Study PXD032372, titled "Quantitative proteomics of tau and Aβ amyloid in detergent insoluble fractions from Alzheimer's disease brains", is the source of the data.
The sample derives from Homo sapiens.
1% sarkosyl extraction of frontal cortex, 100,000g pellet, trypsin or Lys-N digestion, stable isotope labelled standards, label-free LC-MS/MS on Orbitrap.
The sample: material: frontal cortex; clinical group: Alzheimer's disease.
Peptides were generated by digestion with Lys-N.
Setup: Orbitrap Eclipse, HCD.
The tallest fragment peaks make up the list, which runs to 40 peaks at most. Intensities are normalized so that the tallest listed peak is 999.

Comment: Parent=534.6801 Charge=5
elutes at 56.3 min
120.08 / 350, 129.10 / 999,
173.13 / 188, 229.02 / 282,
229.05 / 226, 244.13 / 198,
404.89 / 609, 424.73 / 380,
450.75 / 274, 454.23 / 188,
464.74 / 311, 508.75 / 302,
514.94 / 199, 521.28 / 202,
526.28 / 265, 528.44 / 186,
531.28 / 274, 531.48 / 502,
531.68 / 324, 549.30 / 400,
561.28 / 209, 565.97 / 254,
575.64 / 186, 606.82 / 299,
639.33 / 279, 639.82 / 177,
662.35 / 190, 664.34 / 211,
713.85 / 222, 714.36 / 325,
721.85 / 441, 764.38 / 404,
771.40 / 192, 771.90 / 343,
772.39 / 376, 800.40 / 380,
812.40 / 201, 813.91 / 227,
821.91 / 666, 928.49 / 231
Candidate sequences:
1) KLDRSGDGVVTVDDLRGVYSGRAHP, probability 0.90
Molecular formula: C113H185N37O38 | Calculated mass: 2668.3681 Da | Matched intensity: 40% | Backbone bonds with an ion: 7 of 24 | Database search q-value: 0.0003 | From protein: Calcyphosin (CAPS, Q13938) | Position in protein: 190-214 | Protein's organism: Homo sapiens | Measured neutral mass: 2668.364 Da | Order not shown by the fragments: K1-D7, G8-V9, L15-P25
Matched peaks: 404.89 y11+++; 464.74 b9++; 531.28 p-NH3^5; 531.48 p-NH3^5 M+1; 531.68 p-NH3^5 M+2; 606.82 y11++; 664.34 y12++; 721.85 y13++; 771.40 y14++; 771.90 y14++ M+1; 772.39 b7+; 812.40 b8-NH3+; 821.91 y15++; 928.49 b9+